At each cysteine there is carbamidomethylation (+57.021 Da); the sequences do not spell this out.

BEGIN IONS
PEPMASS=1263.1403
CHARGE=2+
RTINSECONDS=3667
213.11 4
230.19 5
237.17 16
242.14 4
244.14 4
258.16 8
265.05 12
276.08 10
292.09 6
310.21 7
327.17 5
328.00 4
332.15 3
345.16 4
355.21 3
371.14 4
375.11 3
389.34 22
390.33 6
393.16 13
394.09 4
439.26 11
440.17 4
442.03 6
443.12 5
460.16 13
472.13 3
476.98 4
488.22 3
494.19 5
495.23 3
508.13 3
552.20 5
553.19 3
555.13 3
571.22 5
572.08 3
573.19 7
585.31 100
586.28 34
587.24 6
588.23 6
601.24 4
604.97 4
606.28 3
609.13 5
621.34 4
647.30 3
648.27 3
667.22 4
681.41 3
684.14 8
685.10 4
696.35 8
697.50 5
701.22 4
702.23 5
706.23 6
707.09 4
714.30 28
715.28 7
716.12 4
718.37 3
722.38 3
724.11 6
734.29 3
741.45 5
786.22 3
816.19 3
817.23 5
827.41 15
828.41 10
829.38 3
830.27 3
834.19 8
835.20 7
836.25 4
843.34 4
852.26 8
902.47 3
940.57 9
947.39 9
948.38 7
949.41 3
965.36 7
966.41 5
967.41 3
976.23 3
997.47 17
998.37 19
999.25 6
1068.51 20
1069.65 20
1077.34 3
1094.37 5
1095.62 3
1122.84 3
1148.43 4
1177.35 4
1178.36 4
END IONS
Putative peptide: TYQTDDQLETVYAGLLEPVIEK
Posterior probability: 0.99
PTMs: none
Calculated monoisotopic mass: 2524.2585 Da
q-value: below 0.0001
Protein match: Uncharacterized protein YqgN (yqgN, P54491)
Organism: Bacillus subtilis
Fragment matches:
585.31 → y5
586.28 → y5 iso1
714.30 → y6
389.34 → y3
1068.51 → y10
997.47 → y9
237.17 → a2
827.41 → y7
393.16 → b3
265.05 → b2
276.08 → y2
828.41 → y7 iso1
940.57 → y8
947.39 → b8-H2O
696.35 → y6-H2O
258.16 → y2-H2O
852.26 → b7
834.19 → b7-H2O
965.36 → b8
715.28 → y6 iso1
706.23 → b6-H2O
390.33 → y3 iso1
494.19 → b4
697.50 → y6-H2O iso1
1094.37 → b9
966.41 → b8 iso1
609.13 → b5
371.14 → y3-H2O
1177.35 → b10-H2O
394.09 → b3 iso1
1077.34 → b9-NH3
488.22 → y4
375.11 → b3-H2O

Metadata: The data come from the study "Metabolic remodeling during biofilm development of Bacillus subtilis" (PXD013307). Sample organism: Bacillus subtilis subsp. subtilis NCIB 3610 = ATCC 6051 = DSM 10. The sample: strain: NCIB 3610; material: pellicle biofilm cells; time: 28 h. The digest was prepared with trypsin. Fragmentation by HCD. MS2 resolution: low (0.5 m/z tolerance).